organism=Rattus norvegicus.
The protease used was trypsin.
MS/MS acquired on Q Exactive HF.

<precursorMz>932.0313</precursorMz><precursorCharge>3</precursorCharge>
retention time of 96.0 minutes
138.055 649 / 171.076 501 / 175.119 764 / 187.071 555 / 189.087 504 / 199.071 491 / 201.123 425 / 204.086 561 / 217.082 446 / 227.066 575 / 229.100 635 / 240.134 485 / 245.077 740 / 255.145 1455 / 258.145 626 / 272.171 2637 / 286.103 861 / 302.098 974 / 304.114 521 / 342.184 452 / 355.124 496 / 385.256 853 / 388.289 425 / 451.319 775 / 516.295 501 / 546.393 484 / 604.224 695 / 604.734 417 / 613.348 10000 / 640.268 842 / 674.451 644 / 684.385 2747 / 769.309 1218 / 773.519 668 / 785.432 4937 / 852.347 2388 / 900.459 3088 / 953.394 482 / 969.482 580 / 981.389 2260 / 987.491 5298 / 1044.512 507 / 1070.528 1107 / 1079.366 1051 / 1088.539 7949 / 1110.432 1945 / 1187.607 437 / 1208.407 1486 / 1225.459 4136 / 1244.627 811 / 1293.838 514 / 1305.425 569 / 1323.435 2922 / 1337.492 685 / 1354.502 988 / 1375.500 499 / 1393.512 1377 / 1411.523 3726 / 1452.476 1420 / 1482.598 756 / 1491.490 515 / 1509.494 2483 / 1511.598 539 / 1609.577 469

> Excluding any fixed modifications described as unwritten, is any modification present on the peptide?
Yes, the peptide has acetylation on the N-terminus, phosphorylation on S1 and phosphorylation on T7.

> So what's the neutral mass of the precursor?
The neutral mass is 2793.072 Da, from (m/z − 1.00728) × 3.

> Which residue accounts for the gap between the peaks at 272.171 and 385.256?
Peak-to-peak difference 113.085; matches leucine or isoleucine (L/I), residue mass 113.084.

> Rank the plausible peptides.
[Acetyl]-S[Phospho]DQERET[Phospho]EEDEGVTSDTAPMLPR
Reliability: firm, 99%
Close rivals: none in contention

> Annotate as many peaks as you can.
- y1, 175.119
- y2, 272.171
- y3, 385.256
- y4, 516.295
- y5, 613.348
- y6, 684.385
- y7, 785.432
- y8, 900.459
- y9, 987.491
- y10, 1088.539
- y11, 1187.607
- y12, 1244.627
- y2-NH3, 255.145
- y9-H2O, 969.482
- y10-H2O, 1070.528
- b2-H3PO4, 227.066
- b3-H3PO4, 355.124
- b5-H3PO4, 640.268
- b6-H3PO4, 769.309
- b8-H3PO4, 1079.366
- b9-H3PO4, 1208.407
- b10-H3PO4, 1323.435
- b11-H3PO4, 1452.476
- b12-H3PO4, 1509.494
- internal TS-H2O, 171.076
- internal EG, 187.071
- internal TS, 189.087
- internal DT-H2O, 199.071
- internal VT, 201.123
- internal DT, 217.082
- internal PM, 229.100
- internal GVT-H2O, 240.134
- internal ED, 245.077
- internal GVT, 258.145
- internal TSD-H2O, 286.103
- internal DEG, 302.098
- internal TSD, 304.114
- internal PML, 342.184

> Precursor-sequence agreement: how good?
The expected m/z is 932.0315, making the error -0.2 ppm.